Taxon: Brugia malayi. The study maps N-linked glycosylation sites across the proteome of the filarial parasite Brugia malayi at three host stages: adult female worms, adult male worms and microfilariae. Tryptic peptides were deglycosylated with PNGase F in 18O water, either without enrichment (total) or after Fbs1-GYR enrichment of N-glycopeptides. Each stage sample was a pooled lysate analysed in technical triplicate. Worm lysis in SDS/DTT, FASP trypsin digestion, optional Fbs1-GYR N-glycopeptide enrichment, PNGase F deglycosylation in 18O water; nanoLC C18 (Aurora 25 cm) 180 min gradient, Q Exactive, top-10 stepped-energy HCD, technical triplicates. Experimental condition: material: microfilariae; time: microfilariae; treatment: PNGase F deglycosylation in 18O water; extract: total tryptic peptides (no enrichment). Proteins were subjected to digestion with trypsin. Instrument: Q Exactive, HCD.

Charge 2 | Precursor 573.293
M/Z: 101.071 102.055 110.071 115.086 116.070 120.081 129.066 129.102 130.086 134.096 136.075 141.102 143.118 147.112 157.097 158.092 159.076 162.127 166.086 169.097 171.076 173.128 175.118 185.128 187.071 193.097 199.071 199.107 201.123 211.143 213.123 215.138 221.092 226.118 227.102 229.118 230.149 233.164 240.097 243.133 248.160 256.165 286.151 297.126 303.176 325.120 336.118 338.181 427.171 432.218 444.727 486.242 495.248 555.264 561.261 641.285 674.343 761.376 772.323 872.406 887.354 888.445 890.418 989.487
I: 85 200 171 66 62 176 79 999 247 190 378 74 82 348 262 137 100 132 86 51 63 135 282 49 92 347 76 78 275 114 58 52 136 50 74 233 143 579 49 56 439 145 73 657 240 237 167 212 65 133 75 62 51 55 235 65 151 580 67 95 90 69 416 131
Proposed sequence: GVVESIEEQR
Estimated confidence: secure
Other contenders: nothing close
Modifications: none
Calculated monoisotopic mass: 1144.5724 Da
Backbone bonds with an ion: 8 of 9
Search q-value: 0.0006
From protein: BMA-RPN-3 (bma-rpn-3, A0A0J9Y767)
Protein positions: 490-499
Taxon: Brugia malayi
Measured neutral mass: 1144.571 Da
Residues the ladder does not order: G1-V2
Ions assigned: 101.071 (imm. Q), 102.055 (imm. E), 129.102 (a2), 157.097 (b2), 158.092 (y1-17), 175.118 (y1), 256.165 (b3), 286.151 (y2-17), 303.176 (y2), 432.218 (y3), 486.242 (y8-18^2), 495.248 (y8^2), 561.261 (y4), 674.343 (y5), 761.376 (y6), 872.406 (y7-18), 890.418 (y7), 989.487 (y8)